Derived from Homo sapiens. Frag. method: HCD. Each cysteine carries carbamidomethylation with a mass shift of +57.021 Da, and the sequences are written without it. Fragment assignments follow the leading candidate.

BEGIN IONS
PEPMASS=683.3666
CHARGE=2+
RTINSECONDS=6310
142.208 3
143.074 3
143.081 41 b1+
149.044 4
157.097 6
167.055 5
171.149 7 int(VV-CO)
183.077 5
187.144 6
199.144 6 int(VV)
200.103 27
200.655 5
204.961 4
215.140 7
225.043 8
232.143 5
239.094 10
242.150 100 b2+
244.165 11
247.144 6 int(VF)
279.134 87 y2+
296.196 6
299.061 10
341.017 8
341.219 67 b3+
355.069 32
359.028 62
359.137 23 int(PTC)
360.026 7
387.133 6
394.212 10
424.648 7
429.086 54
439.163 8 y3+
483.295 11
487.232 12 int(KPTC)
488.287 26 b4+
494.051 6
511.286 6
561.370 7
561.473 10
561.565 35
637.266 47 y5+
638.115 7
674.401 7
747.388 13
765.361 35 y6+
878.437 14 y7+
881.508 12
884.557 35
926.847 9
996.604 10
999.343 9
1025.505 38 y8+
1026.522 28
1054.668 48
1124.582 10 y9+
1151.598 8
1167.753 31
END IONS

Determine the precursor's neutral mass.
The calculation (m/z − 1.00728) × 2 returns 1364.719 Da.

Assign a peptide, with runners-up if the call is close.
(+43.01)-VVVFIKPTCPY
How sure: 0.99
Probably co-isolated: AQLGLGEIILAIR [z=2] - b2+ = 200.103 | b5+ = 483.295 | y8+ = 884.557 | y10+ = 1054.668 | y11+ = 1167.753